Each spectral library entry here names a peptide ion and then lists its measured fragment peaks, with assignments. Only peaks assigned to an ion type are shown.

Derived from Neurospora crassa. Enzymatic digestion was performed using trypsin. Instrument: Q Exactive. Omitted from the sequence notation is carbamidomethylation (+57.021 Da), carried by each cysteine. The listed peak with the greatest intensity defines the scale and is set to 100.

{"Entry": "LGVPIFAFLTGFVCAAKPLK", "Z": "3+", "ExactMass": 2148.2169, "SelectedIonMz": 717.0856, "mzs": [120.081, 129.102, 130.086, 143.118, 147.113, 171.113, 254.150, 260.197, 303.112, 332.196, 357.251, 358.214, 366.180, 429.248, 485.348, 576.320, 627.418, 787.450, 886.515, 1090.617, 1191.660], "intensities": [100.0, 53.4, 22.3, 6.2, 29.2, 31.7, 7.4, 8.1, 17.6, 5.9, 42.1, 27.7, 12.8, 21.5, 8.6, 14.6, 16.6, 25.2, 18.4, 8.0, 25.3], "assignment": ["imm(F)", "y1-H2O", "y1-NH3", "a2", "y1", "b2", "internal-GVP", "y2", "internal-CAA", "internal-IFA", "y3", "internal-PIF", "internal-FAF", "internal-PIFA", "y4", "internal-PIFAF", "y6", "y7", "y8", "y10", "y11"]}
Reliability: 0.90

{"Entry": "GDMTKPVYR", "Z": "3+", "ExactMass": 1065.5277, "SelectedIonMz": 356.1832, "mzs": [104.054, 112.088, 136.076, 145.061, 173.056, 175.119, 267.655, 321.156, 331.704, 338.183, 437.250, 517.278, 534.305, 662.396, 763.453], "intensities": [18.5, 2.5, 61.8, 11.7, 13.0, 39.2, 9.2, 6.0, 3.5, 20.1, 10.9, 9.6, 100.0, 10.4, 7.1], "assignment": ["imm(M)", "imm(R-NH3)", "imm(Y)", "a2", "b2", "y1", "y4++", "y2-NH3", "y5++", "y2", "y3", "y4-NH3", "y4", "y5", "y6"]}
Reliability: 0.99

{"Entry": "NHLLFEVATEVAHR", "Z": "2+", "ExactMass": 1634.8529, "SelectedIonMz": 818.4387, "mzs": [110.072, 120.081, 143.118, 158.093, 171.113, 175.119, 223.155, 224.115, 235.083, 251.150, 252.109, 347.183, 348.165, 365.193, 383.218, 461.251, 478.278, 482.285, 712.372, 754.382, 783.411, 882.480, 1011.522, 1158.592, 1271.674, 1384.756], "intensities": [19.3, 9.4, 4.4, 3.1, 4.9, 19.4, 3.3, 6.0, 44.8, 4.0, 100.0, 9.3, 17.8, 68.8, 5.3, 4.4, 13.8, 9.4, 7.5, 3.8, 15.6, 15.9, 19.9, 32.8, 32.0, 13.5], "assignment": ["imm(H)", "imm(F)", "internal-VA-CO", "y1-NH3", "internal-VA", "y1", "internal-HL-CO", "a2", "b2-NH3", "internal-HL", "b2", "b3-H2O", "b3-NH3", "b3", "y3", "b4-NH3", "b4", "y4", "y6", "b6", "y7", "y8", "y9", "y10", "y11", "y12"]}
Reliability: 0.90